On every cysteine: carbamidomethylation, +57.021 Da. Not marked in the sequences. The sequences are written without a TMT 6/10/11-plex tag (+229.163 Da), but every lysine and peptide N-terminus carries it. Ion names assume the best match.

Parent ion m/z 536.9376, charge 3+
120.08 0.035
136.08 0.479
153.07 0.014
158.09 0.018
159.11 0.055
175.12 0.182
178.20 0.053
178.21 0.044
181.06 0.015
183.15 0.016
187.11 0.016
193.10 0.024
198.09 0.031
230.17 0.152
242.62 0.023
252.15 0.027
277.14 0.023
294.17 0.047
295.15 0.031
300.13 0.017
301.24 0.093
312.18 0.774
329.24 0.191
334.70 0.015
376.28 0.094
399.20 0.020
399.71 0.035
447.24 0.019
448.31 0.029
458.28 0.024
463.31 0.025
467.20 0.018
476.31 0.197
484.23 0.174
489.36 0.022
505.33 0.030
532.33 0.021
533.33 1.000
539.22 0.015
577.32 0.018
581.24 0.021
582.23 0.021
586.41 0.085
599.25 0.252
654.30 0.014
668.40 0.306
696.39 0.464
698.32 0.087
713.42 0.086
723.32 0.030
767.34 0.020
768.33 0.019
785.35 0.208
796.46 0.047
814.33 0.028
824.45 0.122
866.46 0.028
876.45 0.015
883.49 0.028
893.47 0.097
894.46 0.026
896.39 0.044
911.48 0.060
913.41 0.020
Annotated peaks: 175.12 y1 | 312.18 y2 | 484.23 y4 | 242.62 y4²⁺ | 599.25 y5 | 300.13 y5²⁺ | 698.32 y6 | 785.35 y7 | 913.41 y8 | 329.24 b1 | 476.31 b2 | 533.33 b3 | 696.39 b4 | 824.45 b5 | 911.48 b6 | 158.09 y1-NH3 | 294.17 y2-H2O | 295.15 y2-NH3 | 467.20 y4-NH3 | 581.24 y5-H2O | 582.23 y5-NH3 | 767.34 y7-H2O | 768.33 y7-NH3 | 896.39 y8-NH3 | 893.47 b6-H2O | 894.46 b6-NH3 | 301.24 a1 | 448.31 a2 | 505.33 a3 | 668.40 a4 | 796.46 a5 | 883.49 a6 | 159.11 SV-CO internal | 187.11 SV internal | 120.08 Imm-F | 136.08 Imm-Y | 230.17 whole tag
Likeliest peptide: VFGYQSVDGDHR
Confidence in the match: 99%
Could also be: none close
Monoisotopic mass: 1607.7895 Da; Precursor mass error: +0.9 ppm; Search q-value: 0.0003; Protein: 7-alpha-hydroxycholest-4-en-3-one 12-alpha-hydroxylase (Cyp8b1, O88962); Protein's organism: Mus musculus; Order not shown by the fragments: G9-D10

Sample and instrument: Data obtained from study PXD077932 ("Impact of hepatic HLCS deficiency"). Sample species: Mus musculus. Sample conditions: run type: fraction series; material: liver; genotype: Hlcs floxed; time: 24 h fasted; tmt mix: eGFP-injected control and iCre-injected Hlcs liver knockout; fraction: 3. The proteins underwent trypsin digestion. These are HCD spectra acquired on Orbitrap Fusion Lumos.